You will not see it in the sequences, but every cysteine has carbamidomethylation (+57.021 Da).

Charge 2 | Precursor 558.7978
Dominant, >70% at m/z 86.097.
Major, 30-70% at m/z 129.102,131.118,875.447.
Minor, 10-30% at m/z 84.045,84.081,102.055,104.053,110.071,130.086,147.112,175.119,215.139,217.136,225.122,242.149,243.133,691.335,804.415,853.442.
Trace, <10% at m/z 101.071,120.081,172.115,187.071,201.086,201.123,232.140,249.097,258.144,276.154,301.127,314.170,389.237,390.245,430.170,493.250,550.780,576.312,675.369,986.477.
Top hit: LQAENTALQ[Deamidated]K [0.99]
Modifications: deamidation on Q9; Formula: C47H81N13O18; Monoisotopic mass: 1115.5823 Da; Error: -1.1 ppm; Cleavages seen: 6 of 9; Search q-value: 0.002; Stretches of unproven order: L1-Q2, N5-A7
Peak identities: 147.112 (y1 +K); 276.154 (y2 +Q[Deamidated]); 389.237 (y3 +L); 675.369 (y6 +NTA); 804.415 (y7 +E); 875.447 (y8 +A); 242.149 (b2 +LQ); 129.102 (y1-H2O); 130.086 (y1-NH3); 258.144 (y2-H2O); 986.477 (y9-NH3); 493.250 (y9-H2O++); 225.122 (b2-NH3); 201.086 (AE internal); 215.139 (LQ[Deamidated]-CO internal); 243.133 (LQ[Deamidated] internal); 314.170 (ALQ[Deamidated] internal); 84.045 (immonium E-H2O); 84.081 (immonium K-NH3); 86.097 (immonium L/I); 101.071 (immonium Q); 102.055 (immonium E)

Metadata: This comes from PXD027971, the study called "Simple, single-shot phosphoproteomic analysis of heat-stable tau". Species in the dataset: Macaca mulatta and Rattus norvegicus. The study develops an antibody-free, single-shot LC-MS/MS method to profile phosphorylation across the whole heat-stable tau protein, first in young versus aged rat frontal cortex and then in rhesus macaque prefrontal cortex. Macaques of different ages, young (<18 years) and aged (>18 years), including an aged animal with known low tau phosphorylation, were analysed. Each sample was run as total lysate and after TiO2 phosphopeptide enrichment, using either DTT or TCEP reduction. Sample details: material: dorsolateral prefrontal cortex; time: 15.5 years of age; age group: young; extract: heat-stable fraction, total lysate (unenriched). Protein cleavage by trypsin. The data come from Q Exactive.